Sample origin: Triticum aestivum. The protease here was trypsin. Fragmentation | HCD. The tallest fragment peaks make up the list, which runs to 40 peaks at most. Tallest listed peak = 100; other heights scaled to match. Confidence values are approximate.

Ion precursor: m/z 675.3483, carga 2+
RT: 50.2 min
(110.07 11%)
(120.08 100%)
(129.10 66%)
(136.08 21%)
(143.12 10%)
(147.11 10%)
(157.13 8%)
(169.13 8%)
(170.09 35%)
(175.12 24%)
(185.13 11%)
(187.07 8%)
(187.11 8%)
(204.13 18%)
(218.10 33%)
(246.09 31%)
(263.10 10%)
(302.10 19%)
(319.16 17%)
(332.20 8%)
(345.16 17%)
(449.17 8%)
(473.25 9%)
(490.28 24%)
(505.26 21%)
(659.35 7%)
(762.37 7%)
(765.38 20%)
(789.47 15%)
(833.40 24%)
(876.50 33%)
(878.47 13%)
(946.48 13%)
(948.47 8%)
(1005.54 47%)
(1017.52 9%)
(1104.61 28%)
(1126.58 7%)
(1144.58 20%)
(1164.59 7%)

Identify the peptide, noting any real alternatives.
{"NMVESLSVPAFR": "99%"}

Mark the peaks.
ion	m/z
Imm-F	120.08
y1+	175.12
int. SV	187.11
a2+	218.10
b2+	246.09
b3+	345.16
y4-NH3+	473.25
y4+	490.28
y6-NH3+	659.35
y7+	789.47
y8+	876.50
y9+	1005.54
y10+	1104.61

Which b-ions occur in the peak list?
b2 and b3.

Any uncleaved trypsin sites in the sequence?
The peptide contains none.

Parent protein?
Dihydrolipoamide acetyltransferase component of pyruvate dehydrogenase complex (CFC21_074461, A0A9R1KWC0), residues 269 to 280 (shared; other genes: 3).

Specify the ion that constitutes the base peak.
The ion observed at m/z 120.08 is Imm-F. It represents the immonium ion of phenylalanine.